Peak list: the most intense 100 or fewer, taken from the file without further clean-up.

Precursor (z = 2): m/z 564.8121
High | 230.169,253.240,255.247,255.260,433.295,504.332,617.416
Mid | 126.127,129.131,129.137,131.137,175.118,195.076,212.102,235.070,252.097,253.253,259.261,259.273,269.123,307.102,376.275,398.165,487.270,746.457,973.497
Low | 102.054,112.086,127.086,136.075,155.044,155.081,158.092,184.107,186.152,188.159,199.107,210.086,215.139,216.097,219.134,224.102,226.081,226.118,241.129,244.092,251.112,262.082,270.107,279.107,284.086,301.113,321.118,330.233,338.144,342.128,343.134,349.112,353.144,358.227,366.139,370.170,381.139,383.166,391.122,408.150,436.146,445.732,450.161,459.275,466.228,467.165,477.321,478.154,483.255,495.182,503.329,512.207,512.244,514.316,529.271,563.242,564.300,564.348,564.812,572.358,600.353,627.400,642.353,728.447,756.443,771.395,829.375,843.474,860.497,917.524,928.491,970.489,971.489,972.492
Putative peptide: NPGNEIAGK[+229.1629]
Reliability: firm
Mods: a TMT 6/10/11-plex tag on K9; Share of listed intensity explained: 49%; Cleavages seen: 7 of 8; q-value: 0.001; Precursor neutral mass: 1127.610 Da; Order taken from the database: N1-P2
Fragment matches:
376.275: y1
433.295: y2
504.332: y3
617.416: y4
746.457: y5
860.497: y6
917.524: y7
212.102: b2
269.123: b3
383.166: b4
512.207: b5
728.447: y5-18
843.474: y6-17
195.076: b2-17
251.112: b3-18
252.097: b3-17
366.139: b4-17
495.182: b5-17
184.107: a2
241.129: a3
564.812: precursor^2
301.113: GNE internal
398.165: PGNE internal
102.054: immonium E
230.169: cleaved tag
126.127: tag reporter
129.131: tag reporter
129.137: tag reporter
131.137: tag reporter

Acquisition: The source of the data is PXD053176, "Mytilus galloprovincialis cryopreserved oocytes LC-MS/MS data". The sample originates from Mytilus galloprovincialis. Sample details: material: oocytes; multiplexed conditions: seawater control, DMSO 1.5 M, ethylene glycol 1.5 M, each cryoprotectant with flash freezing or monitored slow freezing; fraction: 1. Proteins were cut into peptides with trypsin. MS/MS acquired on LTQ Orbitrap Elite.